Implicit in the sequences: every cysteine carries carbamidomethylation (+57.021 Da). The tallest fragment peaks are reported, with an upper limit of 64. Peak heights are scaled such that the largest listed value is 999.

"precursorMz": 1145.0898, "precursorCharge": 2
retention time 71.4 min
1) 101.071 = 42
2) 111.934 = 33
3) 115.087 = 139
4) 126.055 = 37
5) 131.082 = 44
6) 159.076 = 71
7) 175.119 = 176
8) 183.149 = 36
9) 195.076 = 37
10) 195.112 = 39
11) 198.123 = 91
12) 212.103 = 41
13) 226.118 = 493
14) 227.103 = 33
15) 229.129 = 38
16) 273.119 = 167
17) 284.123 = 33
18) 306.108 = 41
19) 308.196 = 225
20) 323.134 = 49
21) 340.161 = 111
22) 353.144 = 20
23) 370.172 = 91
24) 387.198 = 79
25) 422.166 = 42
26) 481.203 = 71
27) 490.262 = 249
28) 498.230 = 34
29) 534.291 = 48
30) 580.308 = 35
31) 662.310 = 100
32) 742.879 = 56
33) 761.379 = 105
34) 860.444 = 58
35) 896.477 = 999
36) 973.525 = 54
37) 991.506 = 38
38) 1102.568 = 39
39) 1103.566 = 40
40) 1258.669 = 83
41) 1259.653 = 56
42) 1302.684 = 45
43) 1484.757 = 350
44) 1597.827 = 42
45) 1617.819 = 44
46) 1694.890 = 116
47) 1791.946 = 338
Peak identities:
175.119: y1
490.262: y4
662.310: y6
761.379: y7
860.444: y8
973.525: y9
1102.568: y10
1258.669: y12
1484.757: y14
742.879: y14^2+
1597.827: y15
1694.890: y16
1791.946: y17
896.477: y17^2+
159.076: b2
273.119: b3
370.172: b4
498.230: b5
353.144: b4-NH3
481.203: b5-NH3
131.082: a2
195.112: internal-PP
198.123: internal-PQ-CO
212.103: internal-NP
226.118: internal-PQ
227.103: internal-PE
284.123: internal-PEG
308.196: internal-PPL
340.161: internal-NPQ
534.291: internal-PPLPE
101.071: immonium Q
1103.566: y10 isotope
ID: SANPQPPLPEGVELVVGDLSDR
How sure: secure
Molecular formula: C99H161N27O35
Calculated monoisotopic mass: 2288.1648 Da
Mass error: +0.1 ppm
Bond coverage: 15 of 21
Organism: Synechococcus elongatus
Observed mass: 2288.165 Da
Order not shown by the fragments: S1-A2, P9-E10, G11-V12, G17-D18, L19-D21

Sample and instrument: The sample material stems from Synechococcus elongatus PCC 7942 = FACHB-805. Recorded for this sample: strain: PCC 7942; material: isolated thylakoid membranes; genotype: wild type; medium: BG11; treatment: growth light (40 µmol photons m-2 s-1); time: 14 days. Proteins were digested with trypsin. Measured on Q Exactive.